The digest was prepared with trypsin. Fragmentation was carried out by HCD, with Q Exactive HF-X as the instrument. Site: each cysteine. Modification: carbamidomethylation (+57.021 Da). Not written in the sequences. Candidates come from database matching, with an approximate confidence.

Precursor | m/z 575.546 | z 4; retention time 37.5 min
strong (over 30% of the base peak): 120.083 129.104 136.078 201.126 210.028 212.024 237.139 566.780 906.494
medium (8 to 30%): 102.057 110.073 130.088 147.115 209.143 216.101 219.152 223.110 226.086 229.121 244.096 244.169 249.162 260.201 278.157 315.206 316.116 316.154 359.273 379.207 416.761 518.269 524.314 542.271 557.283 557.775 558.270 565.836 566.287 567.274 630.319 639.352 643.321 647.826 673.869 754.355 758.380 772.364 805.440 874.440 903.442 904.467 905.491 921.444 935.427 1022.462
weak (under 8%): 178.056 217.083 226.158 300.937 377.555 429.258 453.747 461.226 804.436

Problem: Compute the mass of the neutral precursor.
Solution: It comes to 2298.155 Da, via (m/z − 1.00728) × 4.

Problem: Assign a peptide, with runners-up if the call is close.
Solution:
#1 HVTVKPAVSQTESYETYTMK [confident, 99%]

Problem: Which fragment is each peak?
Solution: E immonium at 102.06; H immonium at 110.07; y1-H2O at 129.10; y1-NH3 at 130.09; Y immonium at 136.08; y1 at 147.12; a2 at 209.14; b2 at 237.14; y2 at 278.16; y3 at 379.21; b8++ at 416.76; b10++ at 524.31; y4 at 542.27; b12++ at 639.35; y5 at 643.32; b13-H2O++ at 673.87; y6-H2O at 754.36; y6 at 772.36; y7 at 935.43; y8 at 1022.46